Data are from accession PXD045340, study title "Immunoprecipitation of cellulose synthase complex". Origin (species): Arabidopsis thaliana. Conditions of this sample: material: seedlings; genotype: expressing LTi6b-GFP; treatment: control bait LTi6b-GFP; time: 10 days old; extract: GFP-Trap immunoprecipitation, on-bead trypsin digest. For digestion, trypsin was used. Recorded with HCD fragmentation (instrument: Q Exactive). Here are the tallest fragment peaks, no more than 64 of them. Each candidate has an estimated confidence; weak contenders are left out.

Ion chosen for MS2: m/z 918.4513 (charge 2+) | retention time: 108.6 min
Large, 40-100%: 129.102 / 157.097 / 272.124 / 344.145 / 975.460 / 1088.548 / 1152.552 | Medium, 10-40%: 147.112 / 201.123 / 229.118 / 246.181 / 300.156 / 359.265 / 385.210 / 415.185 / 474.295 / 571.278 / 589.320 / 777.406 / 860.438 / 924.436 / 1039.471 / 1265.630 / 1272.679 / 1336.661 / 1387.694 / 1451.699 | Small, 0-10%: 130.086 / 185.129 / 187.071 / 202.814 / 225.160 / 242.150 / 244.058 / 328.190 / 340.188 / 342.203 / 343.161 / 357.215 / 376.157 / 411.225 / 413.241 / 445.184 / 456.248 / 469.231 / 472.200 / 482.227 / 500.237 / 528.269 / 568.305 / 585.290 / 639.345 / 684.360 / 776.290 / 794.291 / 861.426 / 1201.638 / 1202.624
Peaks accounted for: a2 (129.10); y1-NH3 (130.09); y1 (147.11); b2 (157.10); internal AL (185.13); internal DA (187.07); internal DL-CO (201.12); internal DL (229.12); y2 (246.18); b3 (272.12); internal LDA (300.16); internal VDL (328.19); internal LLD (342.20); internal DLD (344.15); a4 (357.22); y3 (359.27); internal LDM(ox) (376.16); b4 (385.21); internal LDAL (413.24); internal DLDA (415.19); y4 (474.30); b5-H2O (482.23); b5 (500.24); b6 (571.28); y5 (589.32); b7 (684.36); y7 (777.41); y8-CH4SO (860.44); y8 (924.44); y9-CH4SO (975.46); y9 (1039.47); y10-CH4SO (1088.55); y10 (1152.55); y11-CH4SO (1201.64); y11 (1265.63); y12-CH4SO (1272.68); y12 (1336.66); y13-CH4SO (1387.69); y13 (1451.70)
Rank 1: GVDLDALLDM(ox)STDDLVK (confidence 99%)
Calculated monoisotopic mass: 1834.8870 Da
Explained intensity: 87%
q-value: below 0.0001
Order not fixed by the main ion series: G1-V2, S11-T12